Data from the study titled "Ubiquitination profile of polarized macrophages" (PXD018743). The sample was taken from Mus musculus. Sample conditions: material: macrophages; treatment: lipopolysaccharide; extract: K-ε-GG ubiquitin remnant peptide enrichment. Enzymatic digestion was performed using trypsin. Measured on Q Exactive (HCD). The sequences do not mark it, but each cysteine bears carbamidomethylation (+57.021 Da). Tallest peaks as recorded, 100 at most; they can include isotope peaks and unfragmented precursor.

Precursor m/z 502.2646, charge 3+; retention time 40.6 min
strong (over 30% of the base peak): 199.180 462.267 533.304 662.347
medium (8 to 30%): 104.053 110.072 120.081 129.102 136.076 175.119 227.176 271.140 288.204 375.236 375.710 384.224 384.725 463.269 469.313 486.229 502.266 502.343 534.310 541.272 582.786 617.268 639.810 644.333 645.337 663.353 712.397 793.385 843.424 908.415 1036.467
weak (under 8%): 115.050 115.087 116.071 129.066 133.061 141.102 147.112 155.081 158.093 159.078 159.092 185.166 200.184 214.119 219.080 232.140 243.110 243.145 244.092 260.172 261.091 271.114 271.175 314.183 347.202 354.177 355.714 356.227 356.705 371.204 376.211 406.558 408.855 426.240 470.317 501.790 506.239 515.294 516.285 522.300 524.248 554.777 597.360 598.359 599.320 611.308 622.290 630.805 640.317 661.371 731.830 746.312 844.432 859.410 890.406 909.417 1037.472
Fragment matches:
104.053: imm M
158.093: y1-NH3
159.078: internal AS
175.119: y1
199.180: a2
200.184: a2 13C
227.176: b2
244.092: internal QD
261.091: internal ME
271.175: y2-NH3
288.204: y2
356.227: internal LK[GG]
356.705: b5(2+)
371.204: internal K[GG]Q
375.236: y3
462.267: y4
463.269: y4 13C
469.313: b3
470.317: b3 13C
486.229: internal K[GG]QD
502.266: prec(3+)
515.294: y5-H2O
533.304: y5
534.310: y5 13C
617.268: internal K[GG]QDM
630.805: y10-H2O(2+)
639.810: y10(2+)
640.317: y10(2+) 13C
644.333: y6-H2O
645.337: y6-H2O 13C
662.347: y6
663.353: y6 13C
712.397: b5
793.385: y7
890.406: y8-H2O
908.415: y8
909.417: y8 13C
1036.467: y9
1037.472: y9 13C
Peptide matches:
- LLK[GG]QDMEASSLR [firm]
Modified residues: a diglycine remnant of ubiquitin on K3 | Elemental formula: C62H109N19O22S | Calculated monoisotopic mass: 1503.7715 Da | Precursor error: +0.3 ppm | Cleavages seen: 10 of 11 | Protein: Zinc finger-containing ubiquitin peptidase 1 (Zup1, Q3T9Z9) | Residues: 522-533 | Taxon: Mus musculus | Measured neutral mass: 1503.772 Da | Stretches of unproven order: none